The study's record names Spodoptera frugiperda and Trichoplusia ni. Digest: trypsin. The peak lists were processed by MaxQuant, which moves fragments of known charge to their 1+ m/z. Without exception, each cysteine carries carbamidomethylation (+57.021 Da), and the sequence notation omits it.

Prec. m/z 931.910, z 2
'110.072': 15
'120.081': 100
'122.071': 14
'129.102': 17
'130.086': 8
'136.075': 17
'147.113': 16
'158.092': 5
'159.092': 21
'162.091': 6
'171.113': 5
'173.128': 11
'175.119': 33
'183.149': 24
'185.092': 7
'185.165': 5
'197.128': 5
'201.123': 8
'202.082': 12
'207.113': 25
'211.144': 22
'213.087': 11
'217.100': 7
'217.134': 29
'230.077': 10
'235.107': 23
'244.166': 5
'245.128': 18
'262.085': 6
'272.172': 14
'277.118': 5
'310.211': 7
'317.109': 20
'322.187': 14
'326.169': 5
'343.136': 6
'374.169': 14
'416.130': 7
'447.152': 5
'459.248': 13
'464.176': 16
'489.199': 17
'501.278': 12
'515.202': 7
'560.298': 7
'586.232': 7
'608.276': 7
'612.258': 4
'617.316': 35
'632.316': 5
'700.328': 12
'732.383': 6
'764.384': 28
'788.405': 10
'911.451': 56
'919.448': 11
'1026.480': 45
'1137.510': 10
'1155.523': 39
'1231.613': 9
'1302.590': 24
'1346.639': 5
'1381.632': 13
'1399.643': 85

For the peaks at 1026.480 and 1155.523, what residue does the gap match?
The match is glutamate (E): gap 129.043, residue mass 129.043.

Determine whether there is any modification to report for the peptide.
No, there is none to report.

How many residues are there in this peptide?
15 residues.

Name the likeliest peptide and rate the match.
  FSNDPFEDFFGTHFR	0.99

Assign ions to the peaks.
175.119 [y1], 322.187 [y2], 459.248 [y3], 560.298 [y4], 617.316 [y5], 764.384 [y6], 911.451 [y7], 1026.480 [y8], 1155.523 [y9], 1302.590 [y10], 1399.643 [y11], 700.328 [y11++], 235.107 [b2], 464.176 [b4], 158.092 [y1-NH3], 1137.510 [y9-H2O], 1381.632 [y11-H2O], 217.100 [b2-H2O], 447.152 [b4-NH3], 207.113 [a2], 185.092 [internal-DP-CO], 202.082 [internal-SN], 213.087 [internal-DP], 217.134 [internal-PF-CO], 230.077 [internal-ND], 245.128 [internal-PF], 277.118 [internal-FE], 317.109 [internal-SND], 374.169 [internal-PFE], 489.199 [internal-DPFE], 110.072 [imm H], 120.081 [imm F]

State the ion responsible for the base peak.
Identity of m/z 120.081: imm F - the immonium ion of phenylalanine.